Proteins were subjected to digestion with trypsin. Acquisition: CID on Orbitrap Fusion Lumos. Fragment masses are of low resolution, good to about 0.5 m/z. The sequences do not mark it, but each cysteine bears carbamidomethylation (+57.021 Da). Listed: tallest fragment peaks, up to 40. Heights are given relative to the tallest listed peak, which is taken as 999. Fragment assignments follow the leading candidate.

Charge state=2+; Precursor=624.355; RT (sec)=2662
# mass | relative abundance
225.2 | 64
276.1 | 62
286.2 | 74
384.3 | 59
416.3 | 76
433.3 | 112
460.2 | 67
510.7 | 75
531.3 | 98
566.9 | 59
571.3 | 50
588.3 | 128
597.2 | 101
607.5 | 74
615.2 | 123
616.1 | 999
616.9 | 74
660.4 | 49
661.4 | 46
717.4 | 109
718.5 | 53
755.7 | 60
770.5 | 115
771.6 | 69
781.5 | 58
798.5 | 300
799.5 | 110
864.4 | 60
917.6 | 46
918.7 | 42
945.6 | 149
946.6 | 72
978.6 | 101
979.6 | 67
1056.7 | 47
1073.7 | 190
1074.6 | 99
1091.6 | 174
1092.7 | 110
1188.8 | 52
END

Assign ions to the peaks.
286.2 y2-NH3, 384.3 b3, 531.3 b4, 571.3 b5-NH3, 588.3 b5, 615.2 parent-H2O++, 660.4 y5, 717.4 y6, 718.5 y6 isotope, 770.5 a7, 781.5 b7-NH3, 798.5 b7, 799.5 b7 isotope, 864.4 y7, 917.6 a8, 945.6 b8, 946.6 b8 isotope, 978.6 y8, 979.6 y8 isotope, 1056.7 b9-NH3, 1073.7 b9, 1091.6 y9, 1092.7 y9 isotope

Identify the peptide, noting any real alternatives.
RINFGPIFQR (very strong, 99%)